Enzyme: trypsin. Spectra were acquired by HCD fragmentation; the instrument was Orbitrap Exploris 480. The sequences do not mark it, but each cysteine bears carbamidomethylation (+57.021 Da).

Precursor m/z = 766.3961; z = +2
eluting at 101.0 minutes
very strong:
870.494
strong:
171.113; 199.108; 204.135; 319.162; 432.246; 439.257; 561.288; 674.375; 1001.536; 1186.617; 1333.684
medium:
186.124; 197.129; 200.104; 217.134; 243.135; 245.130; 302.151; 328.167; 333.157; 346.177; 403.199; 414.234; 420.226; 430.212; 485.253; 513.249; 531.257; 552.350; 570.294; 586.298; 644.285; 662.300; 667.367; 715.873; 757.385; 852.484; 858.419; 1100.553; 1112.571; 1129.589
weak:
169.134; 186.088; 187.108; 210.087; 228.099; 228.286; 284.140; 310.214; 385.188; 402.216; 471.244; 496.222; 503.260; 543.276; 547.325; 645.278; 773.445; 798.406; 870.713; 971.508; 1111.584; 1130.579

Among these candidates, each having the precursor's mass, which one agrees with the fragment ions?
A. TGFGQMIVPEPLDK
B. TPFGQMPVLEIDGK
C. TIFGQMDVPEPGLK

TPFGQMPVLEIDGK, choice B. Match counts for b and y ions: 1 for A, 20 for B and 1 for C.

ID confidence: 99%
Assignments: {"int. PV-CO": 169.134, "a2": 171.113, "int. GQ": 186.088, "y2-H2O": 186.124, "y2-NH3": 187.108, "int. PV": 197.129, "b2": 199.108, "y2": 204.135, "int. PF-CO": 217.134, "int. LE": 243.135, "int. PF": 245.130, "int. PFG": 302.151, "int. PVL": 310.214, "y3": 319.162, "b3-H2O": 328.167, "int. FGQ": 333.157, "b3": 346.177, "b4-H2O": 385.188, "b4": 403.199, "y4-H2O": 414.234, "int. PFGQ": 430.212, "y4": 432.246, "int. PVLE": 439.257, "int. LEID": 471.244, "a5": 503.260, "b5-H2O": 513.249, "b5": 531.257, "y5-H2O": 543.276, "y5": 561.288, "b6-H2O": 644.285, "b6-NH3": 645.278, "b6": 662.300, "int. PVLEID": 667.367, "y6": 674.375, "y13^2": 715.873, "parent-H2O^2": 757.385, "y7": 773.445, "y8-H2O": 852.484, "b8": 858.419, "y8": 870.494, "b9": 971.508, "y9": 1001.536, "b10": 1100.553, "y10-H2O": 1111.584, "y10-NH3": 1112.571, "y10": 1129.589, "y11": 1186.617, "y12": 1333.684}